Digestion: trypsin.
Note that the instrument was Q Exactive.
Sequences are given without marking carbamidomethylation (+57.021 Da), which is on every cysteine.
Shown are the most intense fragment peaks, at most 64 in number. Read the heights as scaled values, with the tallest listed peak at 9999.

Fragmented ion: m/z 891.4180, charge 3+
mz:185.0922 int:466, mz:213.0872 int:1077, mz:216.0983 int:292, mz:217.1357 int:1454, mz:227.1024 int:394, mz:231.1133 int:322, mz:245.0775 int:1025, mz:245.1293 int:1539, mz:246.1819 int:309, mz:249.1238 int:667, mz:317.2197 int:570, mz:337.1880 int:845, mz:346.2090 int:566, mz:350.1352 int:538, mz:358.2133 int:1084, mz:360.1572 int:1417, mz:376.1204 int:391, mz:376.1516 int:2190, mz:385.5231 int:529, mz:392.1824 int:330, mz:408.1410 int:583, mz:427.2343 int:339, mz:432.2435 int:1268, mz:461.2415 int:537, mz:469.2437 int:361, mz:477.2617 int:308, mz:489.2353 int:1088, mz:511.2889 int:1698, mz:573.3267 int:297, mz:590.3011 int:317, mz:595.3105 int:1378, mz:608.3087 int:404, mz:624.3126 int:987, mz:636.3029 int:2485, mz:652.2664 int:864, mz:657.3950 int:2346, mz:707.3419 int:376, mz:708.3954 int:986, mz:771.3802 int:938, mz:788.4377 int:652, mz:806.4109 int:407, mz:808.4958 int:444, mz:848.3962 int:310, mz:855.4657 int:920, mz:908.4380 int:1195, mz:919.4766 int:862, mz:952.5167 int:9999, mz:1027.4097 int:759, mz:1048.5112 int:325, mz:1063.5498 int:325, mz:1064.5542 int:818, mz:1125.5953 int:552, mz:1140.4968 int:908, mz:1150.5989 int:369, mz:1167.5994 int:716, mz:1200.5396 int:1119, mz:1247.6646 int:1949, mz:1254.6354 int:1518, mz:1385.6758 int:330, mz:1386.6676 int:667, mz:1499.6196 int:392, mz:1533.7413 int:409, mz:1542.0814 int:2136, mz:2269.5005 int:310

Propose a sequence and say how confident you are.
LMDEYPDYLFMSSQPFLYDAVK, probability 99%

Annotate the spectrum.
952.5167 y8+ | 636.3029 int. PDYLF | 376.1516 int. YPD | 245.1293 b2+ | 1254.6354 y11+ | 217.1357 a2+ | 360.1572 b3+ | 595.3105 y5+ | 432.2435 y4+ | 489.2353 int. PDYL | 358.2133 int. PFL | 213.0872 int. PD | 245.0775 int. DE | 708.3954 y6+ | 855.4657 y7+ | 1140.4968 b9+ | 652.2664 b5+ | 1027.4097 b8+ | 1167.5994 y10+ | 408.1410 int. DEY | 317.2197 y3+ | 350.1352 int. YDA | 185.0922 int. PD-CO | 376.1204 int. MDE | 707.3419 int. PFLYDA | 392.1824 int. DYL | 1385.6758 y12+ | 1063.5498 y9-NH3+ | 246.1819 y2+ | 216.0983 int. SQ

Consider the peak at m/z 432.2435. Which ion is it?
The ion y4+ accounts for m/z 432.2435: the last 4 residues (DAVK), charge 1+.

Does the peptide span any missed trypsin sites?
None were missed.

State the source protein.
Alpha-mannosidase (FUT82_03790, A0AAE6ISU0, Treponema phagedenis), residues 269 to 290 (not unique: other genes encoding it, 1).

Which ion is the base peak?
The ion y8+ gives the peak at m/z 952.5167; it corresponds to the last 8 residues (PFLYDAVK), charge 1+.